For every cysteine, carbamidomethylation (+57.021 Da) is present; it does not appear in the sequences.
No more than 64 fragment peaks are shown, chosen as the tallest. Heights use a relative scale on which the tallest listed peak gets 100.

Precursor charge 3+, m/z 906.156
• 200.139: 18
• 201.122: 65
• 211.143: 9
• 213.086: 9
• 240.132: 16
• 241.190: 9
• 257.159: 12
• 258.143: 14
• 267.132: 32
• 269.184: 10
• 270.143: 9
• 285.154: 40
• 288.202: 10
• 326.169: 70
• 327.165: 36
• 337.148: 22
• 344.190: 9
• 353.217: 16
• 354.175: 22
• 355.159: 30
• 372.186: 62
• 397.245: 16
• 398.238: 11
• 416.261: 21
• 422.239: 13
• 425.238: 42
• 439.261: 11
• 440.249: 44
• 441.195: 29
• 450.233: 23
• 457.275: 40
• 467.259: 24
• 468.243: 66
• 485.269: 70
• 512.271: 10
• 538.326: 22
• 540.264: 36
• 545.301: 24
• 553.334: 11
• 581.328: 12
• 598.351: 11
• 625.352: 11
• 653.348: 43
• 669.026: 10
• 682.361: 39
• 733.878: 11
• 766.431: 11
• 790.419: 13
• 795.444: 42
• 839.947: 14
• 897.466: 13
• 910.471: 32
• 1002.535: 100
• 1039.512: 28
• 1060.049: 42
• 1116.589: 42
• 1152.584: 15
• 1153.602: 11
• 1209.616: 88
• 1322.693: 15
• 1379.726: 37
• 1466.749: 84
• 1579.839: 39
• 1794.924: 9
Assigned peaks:
* 288.202 = y2
* 416.261 = y3
* 545.301 = y4
* 682.361 = y5
* 795.444 = y6
* 910.471 = y7
* 1039.512 = y8
* 1152.584 = y9
* 1209.616 = y10
* 1322.693 = y11
* 1379.726 = y12
* 1466.749 = y13
* 733.878 = y13^2+
* 1579.839 = y14
* 790.419 = y14^2+
* 839.947 = y15^2+
* 897.466 = y16^2+
* 1002.535 = y18^2+
* 1060.049 = y19^2+
* 1116.589 = y20^2+
* 201.122 = b2
* 258.143 = b3
* 372.186 = b4
* 485.269 = b5
* 598.351 = b6
* 653.348 = y11-NH3^2+
* 240.132 = b3-H2O
* 354.175 = b4-H2O
* 355.159 = b4-NH3
* 467.259 = b5-H2O
* 468.243 = b5-NH3
* 581.328 = b6-NH3
* 344.190 = a4
* 457.275 = a5
* 211.143 = internal-PL
* 213.086 = internal-DP
* 285.154 = internal-LGN
* 326.169 = internal-IDP
* 398.238 = internal-LGNI
* 425.238 = internal-PLDV
* 441.195 = internal-DPLD
* 625.352 = internal-PLDVIS
Peptide: SLGNIIDPLDVISGIGLEDLHEQLR - 99%
Modified residues: none
Calculated mass: 2715.4443 Da
Matched intensity: 78%
Bonds covered: 21 of 24
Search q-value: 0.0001
Observed mass: 2715.446 Da
Stretches of unproven order: S1-L2, P8-L9, L24-R25

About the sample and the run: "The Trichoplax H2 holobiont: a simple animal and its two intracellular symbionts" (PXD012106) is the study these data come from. The sample originates from Trichoplax sp. H2. Conditions of this sample: material: whole animals. Enzyme: trypsin. Run on Q Exactive, fragmented with HCD.